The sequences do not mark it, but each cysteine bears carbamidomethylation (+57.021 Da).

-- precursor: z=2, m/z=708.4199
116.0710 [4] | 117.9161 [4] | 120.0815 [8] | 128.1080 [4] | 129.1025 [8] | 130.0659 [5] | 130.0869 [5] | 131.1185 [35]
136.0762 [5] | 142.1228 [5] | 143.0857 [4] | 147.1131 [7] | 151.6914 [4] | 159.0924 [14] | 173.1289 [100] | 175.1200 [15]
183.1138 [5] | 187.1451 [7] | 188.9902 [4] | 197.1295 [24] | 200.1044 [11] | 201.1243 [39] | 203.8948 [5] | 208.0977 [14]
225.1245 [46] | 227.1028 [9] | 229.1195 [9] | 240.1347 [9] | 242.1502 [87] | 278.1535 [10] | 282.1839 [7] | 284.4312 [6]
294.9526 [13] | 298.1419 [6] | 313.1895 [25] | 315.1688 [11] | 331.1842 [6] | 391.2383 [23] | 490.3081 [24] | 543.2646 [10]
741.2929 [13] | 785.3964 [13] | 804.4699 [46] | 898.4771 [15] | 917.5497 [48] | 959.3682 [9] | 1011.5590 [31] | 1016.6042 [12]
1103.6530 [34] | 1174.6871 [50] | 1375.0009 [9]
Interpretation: LQASVISNIVLMK
Conf.: confident, 99%
Other candidates: nothing close
Modified residues: none; Elemental formula: C63H114N16O18S; Precursor mass error: +2.5 ppm; Bonds covered: 8 of 12; Organism: Homo sapiens; Residues the ladder does not order: L1-Q2, S4-V5, S7-I9
Annotation: 147.1131 (y1), 278.1535 (y2), 391.2383 (y3), 490.3081 (y4), 804.4699 (y7), 917.5497 (y8), 1103.6530 (y10), 1174.6871 (y11), 242.1502 (b2), 313.1895 (b3), 129.1025 (y1-H2O), 130.0869 (y1-NH3), 225.1245 (b2-NH3), 173.1289 (internal IS-CO), 183.1138 (internal IS-H2O), 200.1044 (internal QA), 201.1243 (internal IS), 315.1688 (internal ISN)

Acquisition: The sample material stems from Homo sapiens. MS2 fragmentation method: HCD.